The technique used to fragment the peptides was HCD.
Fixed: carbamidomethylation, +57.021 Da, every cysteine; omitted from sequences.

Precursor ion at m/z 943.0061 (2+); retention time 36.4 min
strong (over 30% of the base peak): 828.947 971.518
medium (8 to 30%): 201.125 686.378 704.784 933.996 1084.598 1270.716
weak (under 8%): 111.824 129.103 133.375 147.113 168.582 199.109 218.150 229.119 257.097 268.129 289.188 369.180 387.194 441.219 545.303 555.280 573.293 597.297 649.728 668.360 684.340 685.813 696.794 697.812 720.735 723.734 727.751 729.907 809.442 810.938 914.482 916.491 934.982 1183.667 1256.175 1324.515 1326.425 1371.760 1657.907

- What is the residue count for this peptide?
  The peptide has 18 residues.

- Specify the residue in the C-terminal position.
  The residue is lysine (K).

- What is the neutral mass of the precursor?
  Applying (m/z − 1.00728) × 2 yields 1883.998 Da.

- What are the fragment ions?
  147.113 -> y1, 218.150 -> y2, 289.188 -> y3, 971.518 -> y9, 1084.598 -> y10, 1183.667 -> y11, 1270.716 -> y12, 1371.760 -> y13, 686.378 -> y13^2, 729.907 -> y14^2, 828.947 -> y16^2, 229.119 -> b2, 914.482 -> b9, 129.103 -> y1-H2O, 597.297 -> b6-H2O, 201.125 -> a2, 933.996 -> precursor-H2O^2, 199.109 -> internal PT, 573.293 -> internal PTSTSV

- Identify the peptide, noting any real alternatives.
  1) EVPTSTSVLPAKQEEAAK: 99%

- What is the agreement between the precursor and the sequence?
  Since the calculated m/z is 942.9993, the error works out to +7.2 ppm.